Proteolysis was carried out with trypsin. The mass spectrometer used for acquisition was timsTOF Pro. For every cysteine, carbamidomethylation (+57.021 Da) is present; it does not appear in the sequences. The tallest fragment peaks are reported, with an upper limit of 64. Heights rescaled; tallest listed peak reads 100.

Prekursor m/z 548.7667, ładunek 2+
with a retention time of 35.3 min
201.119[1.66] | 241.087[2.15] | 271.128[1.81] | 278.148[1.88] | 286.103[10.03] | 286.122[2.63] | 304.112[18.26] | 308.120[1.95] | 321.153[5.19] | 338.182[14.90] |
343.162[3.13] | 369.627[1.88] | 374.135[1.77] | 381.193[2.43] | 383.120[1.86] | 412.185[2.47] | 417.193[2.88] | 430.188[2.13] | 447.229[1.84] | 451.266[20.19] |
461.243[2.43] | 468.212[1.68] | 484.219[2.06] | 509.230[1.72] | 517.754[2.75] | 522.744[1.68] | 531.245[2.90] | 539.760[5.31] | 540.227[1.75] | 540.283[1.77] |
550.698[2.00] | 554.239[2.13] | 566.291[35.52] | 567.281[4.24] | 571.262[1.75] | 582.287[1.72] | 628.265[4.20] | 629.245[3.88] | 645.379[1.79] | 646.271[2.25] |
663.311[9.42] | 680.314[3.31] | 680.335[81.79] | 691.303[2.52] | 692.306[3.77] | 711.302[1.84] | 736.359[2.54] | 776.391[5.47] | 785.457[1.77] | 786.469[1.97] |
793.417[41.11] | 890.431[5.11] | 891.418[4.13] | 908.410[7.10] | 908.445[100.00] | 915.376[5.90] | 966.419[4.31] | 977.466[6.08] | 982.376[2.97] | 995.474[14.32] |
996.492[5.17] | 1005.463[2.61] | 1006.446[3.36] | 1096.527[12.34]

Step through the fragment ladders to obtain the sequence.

Precursor m/z 548.7667 at 2+ works out to 1095.519 Da neutral mass.

y-ion ladder, read starting at the C-terminus, from H2O plus a proton (19.018):
y2 338.182: +319.164 = a gap consistent with R + Y
y3 451.266: +113.084 = L/I
y4 566.291: +115.025 = D
y5 680.335: +114.044 = N
y6 793.417: +113.082 = L/I
y7 908.445: +115.028 = D
y8 995.474: +87.029 = S
Beyond the last y ion, up to the whole peptide (MH+): 101.05 = T

b series, reading in from the N-terminus, initial value a proton (1.007):
b ion 304.112: +303.105 = an unread stretch
b ion 417.193: +113.081 = L/I
b ion 531.245: +114.052 = N
b ion 646.271: +115.026 = D
Step from the final b ion to the whole peptide (MH+ - H2O): 432.24 = an unread stretch

That gives TSDLNDL[319.164 Da]; these steps do not settle the rest. L = Leu or Ile.

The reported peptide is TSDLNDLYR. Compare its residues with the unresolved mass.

YR accounts for the 319.164 gap (calc. 319.164).
Calculated mass 1095.520 Da; observed 1095.519 Da.

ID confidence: 0.99
Annotated peaks: 908.445 y7; 680.335 y5; 793.417 y6; 566.291 y4; 451.266 y3; 304.112 b3; 338.182 y2; 995.474 y8; 1096.527 p; 286.103 b3-18; 663.311 y5-17; 977.466 y8-18; 776.391 y6-17; 539.760 p-18^2; 321.153 y2-17; 890.431 y7-18; 891.418 y7-17; 629.245 b6-17; 343.162 int DLN; 531.245 b5; 417.193 b4; 646.271 b6